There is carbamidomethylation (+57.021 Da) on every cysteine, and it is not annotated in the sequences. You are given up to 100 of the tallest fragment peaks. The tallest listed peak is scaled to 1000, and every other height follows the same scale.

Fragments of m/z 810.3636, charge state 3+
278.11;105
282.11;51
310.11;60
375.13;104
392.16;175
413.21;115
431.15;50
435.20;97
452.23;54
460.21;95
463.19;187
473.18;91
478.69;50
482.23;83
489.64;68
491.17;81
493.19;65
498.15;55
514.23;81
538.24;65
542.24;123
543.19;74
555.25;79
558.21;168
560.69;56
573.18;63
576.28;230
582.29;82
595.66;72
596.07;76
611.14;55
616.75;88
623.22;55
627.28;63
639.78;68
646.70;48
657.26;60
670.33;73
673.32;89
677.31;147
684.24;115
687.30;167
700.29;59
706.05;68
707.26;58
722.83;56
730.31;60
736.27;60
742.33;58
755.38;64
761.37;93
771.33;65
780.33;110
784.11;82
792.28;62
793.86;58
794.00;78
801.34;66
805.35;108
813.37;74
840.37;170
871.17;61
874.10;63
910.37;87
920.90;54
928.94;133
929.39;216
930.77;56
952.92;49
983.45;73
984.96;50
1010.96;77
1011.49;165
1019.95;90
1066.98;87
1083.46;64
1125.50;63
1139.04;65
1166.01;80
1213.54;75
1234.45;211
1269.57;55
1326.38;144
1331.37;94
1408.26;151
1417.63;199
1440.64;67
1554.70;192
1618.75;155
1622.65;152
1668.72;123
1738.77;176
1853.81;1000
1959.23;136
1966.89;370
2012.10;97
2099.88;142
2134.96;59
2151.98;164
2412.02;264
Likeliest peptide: YNNAINANNN(+0.98)LEATAYYSHDR (0.70) / YNNAINANN(+0.98)NLEATAYYSHDR (0.10)
Peak annotations for the first candidate:
ion	m/z
y4	514.23
y5	677.31
y6	840.37
y9^2	542.24
y12	1440.64
y13	1554.70
y14	1668.72
y16	1853.81
y17	1966.89
y19	2151.98
b2	278.11
b3	392.16
b4	463.19
b5	576.28
b7	761.37
b13	1417.63
y18-NH3^2	1010.96
y19-NH3	2134.96
b3-NH3	375.13

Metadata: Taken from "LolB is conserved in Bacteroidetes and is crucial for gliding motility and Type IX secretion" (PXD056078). Source organism: Flavobacterium johnsoniae. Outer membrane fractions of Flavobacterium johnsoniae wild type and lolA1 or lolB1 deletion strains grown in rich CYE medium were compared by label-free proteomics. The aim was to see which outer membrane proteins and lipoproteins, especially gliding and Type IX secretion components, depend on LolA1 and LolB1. Digestion: trypsin. Instrument = timsTOF Pro.